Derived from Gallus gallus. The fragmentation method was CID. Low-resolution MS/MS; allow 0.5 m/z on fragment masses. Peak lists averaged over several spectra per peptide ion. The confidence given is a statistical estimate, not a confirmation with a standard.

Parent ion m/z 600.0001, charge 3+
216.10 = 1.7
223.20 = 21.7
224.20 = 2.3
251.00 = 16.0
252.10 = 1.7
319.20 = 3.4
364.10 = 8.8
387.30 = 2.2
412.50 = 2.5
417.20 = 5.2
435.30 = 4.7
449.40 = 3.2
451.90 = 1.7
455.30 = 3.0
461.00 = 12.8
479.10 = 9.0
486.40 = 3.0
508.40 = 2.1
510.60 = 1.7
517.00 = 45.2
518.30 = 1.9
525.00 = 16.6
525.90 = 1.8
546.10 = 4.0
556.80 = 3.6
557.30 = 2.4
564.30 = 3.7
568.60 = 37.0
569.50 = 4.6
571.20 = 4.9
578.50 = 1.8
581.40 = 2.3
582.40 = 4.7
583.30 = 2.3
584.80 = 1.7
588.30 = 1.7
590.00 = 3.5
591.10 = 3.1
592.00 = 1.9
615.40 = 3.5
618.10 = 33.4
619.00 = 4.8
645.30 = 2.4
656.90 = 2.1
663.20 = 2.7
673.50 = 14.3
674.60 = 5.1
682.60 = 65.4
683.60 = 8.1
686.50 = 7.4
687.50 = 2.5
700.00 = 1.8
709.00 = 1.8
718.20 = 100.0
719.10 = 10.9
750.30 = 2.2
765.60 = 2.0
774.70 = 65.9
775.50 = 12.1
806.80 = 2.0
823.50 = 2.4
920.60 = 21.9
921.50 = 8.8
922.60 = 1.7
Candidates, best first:
  SYLAEVSKPHAEVVLR (prob. 99%)
Elemental formula: C81H132N22O24
Monoisotopic mass: 1796.9785 Da
Explained intensity: 76%
Protein match: Protein TENP (TENP, O42273)
Location: 29-44
Organism: Gallus gallus
Residues the ladder does not order: S1-Y2, V14-R16
Annotated peaks: a2 = 223.20 | b3 = 364.10 | y3 = 387.30 | b4 = 435.30 | y8^2 = 461.00 | y4 = 486.40 | y14^3 = 517.00 | y9^2 = 525.00 | b10^2 = 556.80 | b5 = 564.30 | y10^2 = 568.60 | y5 = 615.40 | y11^2 = 618.10 | b12^2 = 656.90 | y12-H2O^2 = 673.50 | y12^2 = 682.60 | y6 = 686.50 | y6+i = 687.50 | y13^2 = 718.20 | y14^2 = 774.70 | y7 = 823.50 | y8 = 920.60 | y8+i = 921.50